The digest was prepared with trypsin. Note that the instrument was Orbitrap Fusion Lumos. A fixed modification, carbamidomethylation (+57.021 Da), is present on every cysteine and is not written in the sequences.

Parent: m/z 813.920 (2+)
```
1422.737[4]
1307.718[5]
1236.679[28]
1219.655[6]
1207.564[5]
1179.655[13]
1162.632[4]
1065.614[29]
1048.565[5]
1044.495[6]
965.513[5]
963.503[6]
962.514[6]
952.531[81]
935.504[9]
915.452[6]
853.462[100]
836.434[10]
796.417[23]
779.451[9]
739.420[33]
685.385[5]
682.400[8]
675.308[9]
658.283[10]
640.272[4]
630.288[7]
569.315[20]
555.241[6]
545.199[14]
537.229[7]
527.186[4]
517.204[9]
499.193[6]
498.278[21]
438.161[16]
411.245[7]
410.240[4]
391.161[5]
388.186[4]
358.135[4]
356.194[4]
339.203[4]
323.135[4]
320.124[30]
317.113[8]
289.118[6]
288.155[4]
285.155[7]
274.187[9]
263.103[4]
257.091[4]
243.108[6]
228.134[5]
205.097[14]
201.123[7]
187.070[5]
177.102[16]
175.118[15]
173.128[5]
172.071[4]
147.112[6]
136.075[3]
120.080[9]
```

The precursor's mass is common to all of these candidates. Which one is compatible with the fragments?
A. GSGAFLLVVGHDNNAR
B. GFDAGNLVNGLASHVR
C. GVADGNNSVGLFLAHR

GFDAGNLVNGLASHVR, candidate B.

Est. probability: 0.99
Peaks accounted for:
175.118,y1
274.187,y2
411.245,y3
498.278,y4
569.315,y5
682.400,y6
739.420,y7
853.462,y8
952.531,y9
1065.614,y10
1179.655,y11
1236.679,y12
1307.718,y13
1422.737,y14
205.097,b2
320.124,b3
391.161,b4
675.308,b7
836.434,y8-17
935.504,y9-17
1162.632,y11-17
1219.655,y12-17
545.199,b6-17
658.283,b7-17
177.102,a2
172.071,internal-GN
187.070,internal-DA
228.134,internal-NL
243.108,internal-AGN
263.103,internal-FD
285.155,internal-GNL
356.194,internal-AGNL
358.135,internal-DAGN
120.080,Imm-F